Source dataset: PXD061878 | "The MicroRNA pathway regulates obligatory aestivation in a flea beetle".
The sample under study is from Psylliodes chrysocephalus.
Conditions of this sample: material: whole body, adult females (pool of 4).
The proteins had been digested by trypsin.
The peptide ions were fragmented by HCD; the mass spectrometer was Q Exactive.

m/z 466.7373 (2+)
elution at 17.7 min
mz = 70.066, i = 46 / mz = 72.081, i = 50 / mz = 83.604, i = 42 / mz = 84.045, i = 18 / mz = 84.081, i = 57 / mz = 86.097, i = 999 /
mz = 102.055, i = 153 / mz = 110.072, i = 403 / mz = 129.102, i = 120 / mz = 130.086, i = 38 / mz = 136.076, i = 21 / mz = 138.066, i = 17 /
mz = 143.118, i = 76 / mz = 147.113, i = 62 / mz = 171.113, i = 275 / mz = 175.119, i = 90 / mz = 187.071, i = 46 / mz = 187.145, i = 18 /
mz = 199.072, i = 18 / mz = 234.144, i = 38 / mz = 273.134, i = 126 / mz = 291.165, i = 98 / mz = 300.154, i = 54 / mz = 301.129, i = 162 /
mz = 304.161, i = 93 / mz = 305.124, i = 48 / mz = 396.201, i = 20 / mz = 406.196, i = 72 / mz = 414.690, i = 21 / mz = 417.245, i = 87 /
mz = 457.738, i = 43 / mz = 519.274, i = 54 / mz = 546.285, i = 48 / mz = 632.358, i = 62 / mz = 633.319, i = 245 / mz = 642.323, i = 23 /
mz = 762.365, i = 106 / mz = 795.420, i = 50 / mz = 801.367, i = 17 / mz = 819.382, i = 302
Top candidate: LGESEIER
Chance of being right: 99%
Could also be: nothing close
Modified residues: none
Precursor error: -1.1 ppm
Explained intensity: 60%
Bond coverage: 7 of 7
Protein: Mitochondrial-processing peptidase subunit beta (PSYICH_LOCUS8300, A0A9P0CSJ0)
Location: 155-162
Protein's organism: Psylliodes chrysocephalus
What each peak is:
175.12 y1 +R
304.16 y2 +E
417.25 y3 +I
546.29 y4 +E
633.32 y5 +S
762.37 y6 +E
819.38 y7 +G
171.11 b2 +LG
300.15 b3 +E
801.37 y7-H2O
143.12 a2
187.07 internal-GE
84.05 E-H2O immonium
86.10 L/I immonium
102.06 E immonium